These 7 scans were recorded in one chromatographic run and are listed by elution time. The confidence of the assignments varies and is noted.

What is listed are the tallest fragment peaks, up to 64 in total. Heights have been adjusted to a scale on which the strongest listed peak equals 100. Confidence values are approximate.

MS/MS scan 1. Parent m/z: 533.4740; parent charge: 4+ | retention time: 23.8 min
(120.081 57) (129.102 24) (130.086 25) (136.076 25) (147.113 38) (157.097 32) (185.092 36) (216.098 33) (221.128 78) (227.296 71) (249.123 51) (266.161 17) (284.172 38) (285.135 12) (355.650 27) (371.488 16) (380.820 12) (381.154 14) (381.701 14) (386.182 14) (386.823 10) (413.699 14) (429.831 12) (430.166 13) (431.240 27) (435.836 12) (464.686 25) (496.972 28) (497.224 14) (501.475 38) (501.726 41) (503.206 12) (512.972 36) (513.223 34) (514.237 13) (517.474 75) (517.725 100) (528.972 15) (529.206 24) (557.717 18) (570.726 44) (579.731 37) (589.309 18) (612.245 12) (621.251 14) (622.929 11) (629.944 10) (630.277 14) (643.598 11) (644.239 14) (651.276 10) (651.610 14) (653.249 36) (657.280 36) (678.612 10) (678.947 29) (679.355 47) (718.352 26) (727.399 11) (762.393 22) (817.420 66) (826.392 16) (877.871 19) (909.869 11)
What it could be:
- PSQMEHAMETM[+31.9898]M[+15.9949]FTFHK (confidence 50%)
- PSQMEHAM[+15.9949]ETMM[+31.9898]FTFHK (confidence 25%)
- PSQMEHAM[+15.9949]ETM[+31.9898]MFTFHK (confidence 15%)
Fragment annotation (best match):
* 147.113 = y1
* 284.172 = y2
* 431.240 = y3
* 679.355 = y5
* 826.392 = y6
* 413.699 = y6++
* 909.869 = y14++
* 678.612 = y16+++
* 185.092 = b2
* 355.650 = b6++
* 653.249 = b11++
* 129.102 = y1-H2O
* 130.086 = y1-NH3
* 266.161 = y2-H2O
* 762.393 = y6-CH4SO
* 381.701 = y6-CH4SO++
* 877.871 = y14-CH4SO++
* 644.239 = b11-H2O++
* 157.097 = a2
* 517.474 = precursor-CH4SO++++
* 528.972 = precursor-H2O++++
* 386.182 = TFH internal
* 120.081 = immonium F
* 517.725 = precursor-CH4SO++++ M+1

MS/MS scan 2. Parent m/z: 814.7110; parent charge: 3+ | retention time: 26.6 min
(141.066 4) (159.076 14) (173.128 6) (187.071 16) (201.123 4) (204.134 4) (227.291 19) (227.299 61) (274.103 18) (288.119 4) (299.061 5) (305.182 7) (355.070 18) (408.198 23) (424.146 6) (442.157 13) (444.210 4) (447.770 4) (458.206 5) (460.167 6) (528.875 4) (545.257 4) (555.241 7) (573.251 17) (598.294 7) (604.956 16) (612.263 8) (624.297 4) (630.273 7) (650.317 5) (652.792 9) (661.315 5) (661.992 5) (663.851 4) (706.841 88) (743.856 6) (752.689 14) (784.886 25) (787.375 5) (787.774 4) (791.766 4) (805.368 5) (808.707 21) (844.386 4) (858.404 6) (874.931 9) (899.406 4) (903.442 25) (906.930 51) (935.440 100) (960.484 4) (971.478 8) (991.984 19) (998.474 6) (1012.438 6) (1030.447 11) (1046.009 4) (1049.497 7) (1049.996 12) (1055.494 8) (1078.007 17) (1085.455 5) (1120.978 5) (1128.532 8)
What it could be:
- GETGDLGPM[+15.9949]GVP[+15.9949]GRDGVPGGP[+15.9949]GETGK (confidence 60%)
- GETGDLGPM[+15.9949]GVP[+15.9949]GRDGVP[+15.9949]GGPGETGK (confidence 10%)
Fragment annotation (best match):
* 204.134 = y2
* 305.182 = y3
* 661.315 = y7
* 408.198 = y9++
* 971.478 = y11
* 650.317 = y14++
* 706.841 = y15++
* 784.886 = y17++
* 858.404 = y18++
* 906.930 = y19++
* 935.440 = y20++
* 991.984 = y21++
* 1049.497 = y22++
* 1078.007 = y23++
* 1128.532 = y24++
* 752.689 = y24+++
* 187.071 = b2
* 288.119 = b3
* 460.167 = b5
* 573.251 = b6
* 630.273 = b7
* 1030.447 = b11
* 874.931 = y19-CH4SO++
* 903.442 = y20-CH4SO++
* 1046.009 = y23-CH4SO++
* 442.157 = b5-H2O
* 555.241 = b6-H2O
* 612.263 = b7-H2O
* 1012.438 = b11-H2O
* 805.368 = b17-H2O++
* 159.076 = a2
* 545.257 = a6
* 808.707 = precursor-H2O+++
* 274.103 = TGD internal
* 598.294 = P[+15.9949]GRDGV internal
* 1049.996 = y22++ M+1

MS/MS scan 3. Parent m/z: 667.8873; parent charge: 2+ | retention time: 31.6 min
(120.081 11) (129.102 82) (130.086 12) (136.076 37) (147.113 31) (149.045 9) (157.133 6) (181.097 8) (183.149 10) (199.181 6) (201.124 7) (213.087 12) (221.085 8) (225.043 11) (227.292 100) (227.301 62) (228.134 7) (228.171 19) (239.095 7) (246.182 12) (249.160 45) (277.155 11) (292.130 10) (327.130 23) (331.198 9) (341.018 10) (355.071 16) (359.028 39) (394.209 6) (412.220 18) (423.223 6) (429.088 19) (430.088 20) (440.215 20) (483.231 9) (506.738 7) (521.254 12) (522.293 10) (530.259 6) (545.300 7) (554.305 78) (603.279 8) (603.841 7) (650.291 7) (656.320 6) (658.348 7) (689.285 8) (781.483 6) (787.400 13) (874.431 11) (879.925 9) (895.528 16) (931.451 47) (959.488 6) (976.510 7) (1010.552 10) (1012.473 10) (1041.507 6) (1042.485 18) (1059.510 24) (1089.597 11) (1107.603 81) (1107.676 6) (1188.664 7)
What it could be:
- KVPN[+0.9840]NIPPDIVK (confidence 98%)
Fragment annotation:
* 147.113 = y1
* 246.182 = y2
* 781.483 = y7
* 895.528 = y8
* 1010.552 = y9
* 1107.603 = y10
* 554.305 = y10++
* 603.841 = y11++
* 228.171 = b2
* 976.510 = b9
* 1089.597 = b10
* 545.300 = b10++
* 1188.664 = b11
* 129.102 = y1-H2O
* 130.086 = y1-NH3
* 423.223 = b4-NH3
* 959.488 = b9-NH3
* 327.130 = PN[+0.9840]N internal
* 440.215 = PN[+0.9840]NI internal
* 522.293 = PPDIV internal

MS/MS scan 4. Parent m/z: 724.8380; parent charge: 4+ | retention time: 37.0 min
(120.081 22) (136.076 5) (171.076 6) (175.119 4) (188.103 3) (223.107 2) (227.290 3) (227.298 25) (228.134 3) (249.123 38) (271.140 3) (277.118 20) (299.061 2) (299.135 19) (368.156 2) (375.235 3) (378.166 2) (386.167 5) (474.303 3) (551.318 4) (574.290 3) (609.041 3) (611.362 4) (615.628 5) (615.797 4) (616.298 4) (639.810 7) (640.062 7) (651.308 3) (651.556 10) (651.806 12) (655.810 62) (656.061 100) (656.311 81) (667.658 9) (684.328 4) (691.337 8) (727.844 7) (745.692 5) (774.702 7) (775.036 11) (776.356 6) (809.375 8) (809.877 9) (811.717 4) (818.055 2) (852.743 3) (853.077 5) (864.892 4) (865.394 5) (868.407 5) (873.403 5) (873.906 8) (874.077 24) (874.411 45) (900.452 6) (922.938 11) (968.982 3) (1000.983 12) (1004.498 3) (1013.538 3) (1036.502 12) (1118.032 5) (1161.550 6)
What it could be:
- FEP[+15.9949]GQSYAGVVQYSHSQM[+15.9949]QEHVSLR (confidence 70%)
Fragment annotation:
* 175.119 = y1
* 375.235 = y3
* 474.303 = y4
* 611.362 = y5
* 615.797 = y10++
* 684.328 = y11++
* 727.844 = y12++
* 809.375 = y13++
* 873.403 = y14++
* 922.938 = y15++
* 615.628 = y15+++
* 1000.983 = y17++
* 667.658 = y17+++
* 1036.502 = y18++
* 691.337 = y18+++
* 1118.032 = y19++
* 745.692 = y19+++
* 1161.550 = y20++
* 774.702 = y20+++
* 874.077 = y23+++
* 655.810 = y23++++
* 277.118 = b2
* 864.892 = y14-NH3++
* 968.982 = y17-CH4SO++
* 1004.498 = y18-CH4SO++
* 249.123 = a2
* 228.134 = AGV internal
* 299.135 = P[+15.9949]GQ internal
* 386.167 = P[+15.9949]GQS internal
* 120.081 = immonium F
* 136.076 = immonium Y
* 616.298 = y10++ M+1
* 656.061 = y23++++ M+1
* 656.311 = y23++++ M+2
* 775.036 = y20+++ M+1
* 809.877 = y13++ M+1
* 865.394 = y14-NH3++ M+1
* 873.906 = y14++ M+1
* 874.411 = y23+++ M+1

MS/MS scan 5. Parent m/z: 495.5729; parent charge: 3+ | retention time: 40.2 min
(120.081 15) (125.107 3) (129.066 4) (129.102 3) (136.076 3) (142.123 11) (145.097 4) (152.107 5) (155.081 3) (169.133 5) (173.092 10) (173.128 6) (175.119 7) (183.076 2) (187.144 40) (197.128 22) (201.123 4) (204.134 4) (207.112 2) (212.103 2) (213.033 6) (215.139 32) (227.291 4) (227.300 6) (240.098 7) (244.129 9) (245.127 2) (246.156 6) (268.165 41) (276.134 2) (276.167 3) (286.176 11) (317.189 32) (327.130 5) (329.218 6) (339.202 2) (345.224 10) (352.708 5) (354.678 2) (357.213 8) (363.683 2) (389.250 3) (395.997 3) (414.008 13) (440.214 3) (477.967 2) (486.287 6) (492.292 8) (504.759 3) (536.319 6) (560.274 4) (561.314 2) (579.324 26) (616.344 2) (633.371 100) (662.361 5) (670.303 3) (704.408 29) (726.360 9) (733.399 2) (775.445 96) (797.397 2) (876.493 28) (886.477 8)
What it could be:
- QQ[+0.9840]SLETAM[+15.9949]SFVAR (confidence 50%)
- Q[+0.9840]QSLETAM[+15.9949]SFVAR (confidence 35%)
Fragment annotation (best match):
* 175.119 = y1
* 246.156 = y2
* 345.224 = y3
* 492.292 = y4
* 579.324 = y5
* 726.360 = y6
* 363.683 = y6++
* 797.397 = y7
* 561.314 = y5-H2O
* 662.361 = y6-CH4SO
* 354.678 = y6-H2O++
* 733.399 = y7-CH4SO
* 240.098 = b2-H2O
* 327.130 = b3-H2O
* 440.214 = b4-H2O
* 670.303 = b6-H2O
* 120.081 = immonium F

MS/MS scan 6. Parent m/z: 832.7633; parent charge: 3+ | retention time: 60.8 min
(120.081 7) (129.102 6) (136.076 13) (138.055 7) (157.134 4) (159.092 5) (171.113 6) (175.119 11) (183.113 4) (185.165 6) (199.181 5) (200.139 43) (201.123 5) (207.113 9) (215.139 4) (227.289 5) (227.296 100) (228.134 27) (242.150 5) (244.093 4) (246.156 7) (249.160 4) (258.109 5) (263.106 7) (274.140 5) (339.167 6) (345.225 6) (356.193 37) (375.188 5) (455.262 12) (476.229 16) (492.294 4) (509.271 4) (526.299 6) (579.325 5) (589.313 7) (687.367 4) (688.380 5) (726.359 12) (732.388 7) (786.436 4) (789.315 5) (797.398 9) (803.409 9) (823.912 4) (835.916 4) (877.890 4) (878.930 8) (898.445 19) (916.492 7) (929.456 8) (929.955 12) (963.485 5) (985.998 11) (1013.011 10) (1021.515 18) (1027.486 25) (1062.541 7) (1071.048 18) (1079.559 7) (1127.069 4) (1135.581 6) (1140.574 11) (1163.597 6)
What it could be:
- NLQVALTSK[+58.0055]QQSLETAM[+15.9949]SFVAR (confidence 70%)
Fragment annotation:
* 175.119 = y1
* 246.156 = y2
* 345.225 = y3
* 492.294 = y4
* 579.325 = y5
* 726.359 = y6
* 797.398 = y7
* 898.445 = y8
* 1027.486 = y9
* 1140.574 = y10
* 878.930 = y15++
* 929.456 = y16++
* 985.998 = y17++
* 1021.515 = y18++
* 1071.048 = y19++
* 228.134 = b2
* 356.193 = b3
* 455.262 = b4
* 526.299 = b5
* 963.485 = y9-CH4SO
* 1013.011 = y18-NH3++
* 1062.541 = y19-NH3++
* 339.167 = b3-NH3
* 509.271 = b5-NH3
* 200.139 = a2
* 171.113 = VA internal
* 183.113 = SL-H2O internal
* 201.123 = SL internal
* 215.139 = LT internal
* 242.150 = LQ internal
* 274.140 = SK[+58.0055] internal
* 375.188 = TSK[+58.0055] internal
* 120.081 = immonium F
* 929.955 = y16++ M+1

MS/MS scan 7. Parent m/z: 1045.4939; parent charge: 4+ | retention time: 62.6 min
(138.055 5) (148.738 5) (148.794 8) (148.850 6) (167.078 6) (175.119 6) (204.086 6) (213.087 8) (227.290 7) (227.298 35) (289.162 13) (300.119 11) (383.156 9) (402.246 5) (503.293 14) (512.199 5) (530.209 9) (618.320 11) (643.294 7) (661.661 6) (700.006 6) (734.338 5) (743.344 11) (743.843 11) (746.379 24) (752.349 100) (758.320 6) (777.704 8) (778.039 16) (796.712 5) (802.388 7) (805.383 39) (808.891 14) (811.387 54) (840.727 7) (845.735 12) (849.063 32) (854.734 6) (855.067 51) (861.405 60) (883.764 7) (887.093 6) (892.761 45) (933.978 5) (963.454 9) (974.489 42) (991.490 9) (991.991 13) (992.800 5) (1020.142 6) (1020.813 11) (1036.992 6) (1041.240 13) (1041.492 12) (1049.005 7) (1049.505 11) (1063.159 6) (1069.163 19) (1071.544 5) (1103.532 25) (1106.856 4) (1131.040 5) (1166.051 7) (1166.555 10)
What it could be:
- EQGLRDIASTPHELYRN[+0.9840]DYATMLPDSTEIDQDTINR (confidence 90%)
Fragment annotation:
* 175.119 = y1
* 289.162 = y2
* 402.246 = y3
* 503.293 = y4
* 618.320 = y5
* 746.379 = y6
* 861.405 = y7
* 974.489 = y8
* 1103.532 = y9
* 752.349 = y13++
* 808.891 = y14++
* 1071.544 = b10
* 933.978 = b16++
* 991.490 = b17++
* 1049.005 = b18++
* 1166.051 = b20++
* 777.704 = b20+++
* 811.387 = b21+++
* 855.067 = b22+++
* 892.761 = b23+++
* 963.454 = b25+++
* 1069.163 = b28+++
* 1106.856 = b29+++
* 743.344 = y13-H2O++
* 1041.240 = precursor-NH3++++
* 213.087 = PD internal
* 300.119 = PDS internal
* 530.209 = PDSTE internal
* 643.294 = PDSTEI internal
* 743.843 = y13-H2O++ M+1
* 778.039 = b20+++ M+1
* 991.991 = b17++ M+1
* 1041.492 = precursor-NH3++++ M+1
* 1049.505 = b18++ M+1
* 1166.555 = b20++ M+1

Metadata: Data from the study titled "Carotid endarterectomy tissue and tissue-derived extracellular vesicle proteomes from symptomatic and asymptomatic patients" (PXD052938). organism=Homo sapiens. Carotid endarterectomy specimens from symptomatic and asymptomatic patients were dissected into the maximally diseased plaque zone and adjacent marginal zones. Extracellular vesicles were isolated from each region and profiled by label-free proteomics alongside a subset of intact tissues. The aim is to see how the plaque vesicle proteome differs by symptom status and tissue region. Tissue was pulverised and extracted in RIPA buffer. EVs were isolated by collagenase digestion, size exclusion chromatography and density gradient ultracentrifugation. Digestion used the PreOmics iST kit (Lys-C/trypsin). Label-free LC-MS/MS was run on an Orbitrap Exploris 480. Proteolysis: trypsin. Fragmentation was carried out by HCD, with Orbitrap Exploris 480 as the instrument.